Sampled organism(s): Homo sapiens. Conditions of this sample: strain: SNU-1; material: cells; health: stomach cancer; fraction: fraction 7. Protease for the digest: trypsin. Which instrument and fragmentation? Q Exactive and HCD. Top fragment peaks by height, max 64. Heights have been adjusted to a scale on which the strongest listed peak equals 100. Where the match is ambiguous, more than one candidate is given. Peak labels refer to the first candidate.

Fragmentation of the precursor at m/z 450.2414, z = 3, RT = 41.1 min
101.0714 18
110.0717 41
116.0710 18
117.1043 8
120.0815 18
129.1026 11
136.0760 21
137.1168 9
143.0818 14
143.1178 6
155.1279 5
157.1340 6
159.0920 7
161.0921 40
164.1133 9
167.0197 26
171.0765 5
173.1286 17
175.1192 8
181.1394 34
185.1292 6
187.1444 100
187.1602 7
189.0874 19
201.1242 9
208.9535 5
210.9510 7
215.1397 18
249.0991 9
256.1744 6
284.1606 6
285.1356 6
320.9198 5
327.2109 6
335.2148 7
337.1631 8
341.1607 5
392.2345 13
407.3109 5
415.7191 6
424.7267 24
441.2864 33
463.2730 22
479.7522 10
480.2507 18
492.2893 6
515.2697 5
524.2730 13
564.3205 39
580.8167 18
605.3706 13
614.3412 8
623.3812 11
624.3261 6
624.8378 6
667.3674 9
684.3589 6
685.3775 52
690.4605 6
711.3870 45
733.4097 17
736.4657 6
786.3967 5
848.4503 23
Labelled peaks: 101.07 immonium Q | 110.07 immonium H | 120.08 immonium F | 157.13 int(LA-CO) | 161.09 a2 | 164.11 y1-NH3 | 171.08 b2-H2O | 173.13 int(SL-CO) | 181.14 y1 | 185.13 int(LA) | 189.09 b2 | 201.12 int(SL) | 284.16 b3-H2O | 285.14 int(HF) | 335.21 y3 | 337.16 int(AQH) | 392.23 y4 | 415.72 y8-H2O++ | 424.73 y8++ | 463.27 y5 | 479.75 y9-H2O++ | 515.27 y10-H2O++ | 524.27 y10++ | 564.32 y6 | 580.82 y11++ | 624.33 y12++ | 711.39 y7 | 848.45 y8
Best match: TSLAQHFTAGPGR(+6), probability 99%
Molecular formula: C52[13C]6H91N19O18; Calculated mass: 1347.6991 Da; Mass error: +2.4 ppm; Matched intensity: 49%; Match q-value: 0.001; Measured neutral mass: 1347.702 Da